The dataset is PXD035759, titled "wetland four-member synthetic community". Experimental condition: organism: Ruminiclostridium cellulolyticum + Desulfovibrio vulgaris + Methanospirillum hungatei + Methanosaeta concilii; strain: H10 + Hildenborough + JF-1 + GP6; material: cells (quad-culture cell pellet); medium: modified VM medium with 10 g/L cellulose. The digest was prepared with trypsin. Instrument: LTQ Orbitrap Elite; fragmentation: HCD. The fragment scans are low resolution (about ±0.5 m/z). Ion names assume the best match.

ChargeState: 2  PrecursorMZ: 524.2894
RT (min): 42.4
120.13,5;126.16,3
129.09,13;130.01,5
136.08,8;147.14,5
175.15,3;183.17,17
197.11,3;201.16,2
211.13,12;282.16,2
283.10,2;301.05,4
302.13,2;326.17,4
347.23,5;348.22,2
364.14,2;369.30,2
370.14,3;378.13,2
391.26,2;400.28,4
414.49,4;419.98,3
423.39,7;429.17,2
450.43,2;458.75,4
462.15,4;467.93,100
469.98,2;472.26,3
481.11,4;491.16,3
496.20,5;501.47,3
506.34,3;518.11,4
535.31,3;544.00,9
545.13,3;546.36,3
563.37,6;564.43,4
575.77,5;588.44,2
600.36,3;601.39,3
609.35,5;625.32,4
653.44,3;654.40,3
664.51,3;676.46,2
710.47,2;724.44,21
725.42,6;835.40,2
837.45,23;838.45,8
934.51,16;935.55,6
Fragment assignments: 147.14 y1, 347.23 y3, 609.35 y5, 724.44 y6, 837.45 y7, 934.51 y8, 467.93 y8 2+, 211.13 b2, 129.09 y1-H2O, 183.17 a2, 120.13 imm. F, 725.42 y6 M+1, 838.45 y7 M+1, 935.55 y8 M+1
Peptide call: LPLDFDSLK (0.99)
Modifications: none | Elemental formula: C49H78N10O15 | Monoisotopic mass: 1046.5648 Da | Precursor mass error: -0.5 ppm | Intensity explained: 58% | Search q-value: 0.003 | From protein: Respiratory-chain NADH dehydrogenase domain 51 kDa subunit (Ccel_2304, B8I4Y7) | Observed mass: 1046.564 Da | Termini: one end was not made by the enzyme | Residues whose order the peaks leave open: F5-D6, S7-L8